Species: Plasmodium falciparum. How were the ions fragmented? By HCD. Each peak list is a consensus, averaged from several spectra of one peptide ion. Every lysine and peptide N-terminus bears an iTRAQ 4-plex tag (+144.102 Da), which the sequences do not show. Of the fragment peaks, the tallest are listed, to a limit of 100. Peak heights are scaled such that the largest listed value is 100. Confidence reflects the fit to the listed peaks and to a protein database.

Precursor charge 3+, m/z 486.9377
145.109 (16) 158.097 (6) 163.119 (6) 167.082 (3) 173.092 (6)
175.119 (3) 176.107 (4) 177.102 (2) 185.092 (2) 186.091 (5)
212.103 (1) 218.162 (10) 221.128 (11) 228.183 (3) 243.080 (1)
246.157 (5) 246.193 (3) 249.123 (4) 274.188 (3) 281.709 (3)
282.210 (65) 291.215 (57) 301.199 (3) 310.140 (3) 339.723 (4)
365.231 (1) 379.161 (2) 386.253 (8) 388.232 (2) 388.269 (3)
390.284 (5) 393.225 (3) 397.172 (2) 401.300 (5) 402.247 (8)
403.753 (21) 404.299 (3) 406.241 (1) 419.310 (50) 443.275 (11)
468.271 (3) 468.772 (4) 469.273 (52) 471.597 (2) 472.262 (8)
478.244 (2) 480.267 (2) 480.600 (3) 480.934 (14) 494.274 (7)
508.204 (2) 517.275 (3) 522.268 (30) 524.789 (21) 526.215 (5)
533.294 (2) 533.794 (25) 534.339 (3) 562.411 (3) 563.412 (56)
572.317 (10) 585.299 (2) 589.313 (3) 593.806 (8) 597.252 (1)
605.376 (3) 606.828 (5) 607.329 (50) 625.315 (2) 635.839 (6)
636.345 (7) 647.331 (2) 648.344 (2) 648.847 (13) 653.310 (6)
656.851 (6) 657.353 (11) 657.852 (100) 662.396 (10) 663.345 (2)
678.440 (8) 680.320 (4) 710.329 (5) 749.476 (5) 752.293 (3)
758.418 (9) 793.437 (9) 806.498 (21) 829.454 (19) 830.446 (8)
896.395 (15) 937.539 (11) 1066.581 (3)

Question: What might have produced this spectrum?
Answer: TFEMGADKK (99%)

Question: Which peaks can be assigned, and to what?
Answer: y(1) = 291.215; y(2) = 563.412; y(2)++ = 282.210; y(3) = 678.440; y(3)++ = 339.723; y(4) = 749.476; y(5) = 806.498; y(5)++ = 403.753; y(6) = 937.539; y(6)++ = 469.273; y(7) = 1066.581; y(7)++ = 533.794; y(8)++ = 607.329; b(1) = 246.157; b(2) = 393.225; b(3) = 522.268; b(4) = 653.310; b(5) = 710.329; b(7) = 896.395; y(1)-NH3 = 274.188; y(7)-H2O++ = 524.789; a(1) = 218.162; a(2) = 365.231; a(3) = 494.274; a(4) = 625.315; parent-H2O+++ = 480.934; int(DK) = 388.232; intact tag = 145.109

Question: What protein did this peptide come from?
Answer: Large ribosomal subunit protein eL42 (RPL44, O97231), residues 89 to 97.

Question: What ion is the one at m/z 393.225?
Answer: At m/z 393.225 the ion is b(2), which denotes the first 2 residues (TF), charge 1+.

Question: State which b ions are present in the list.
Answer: b1, b2, b3, b4, b5 and b7.

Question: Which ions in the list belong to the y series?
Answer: y1, y2, y3, y4, y5, y6, y7 and y8.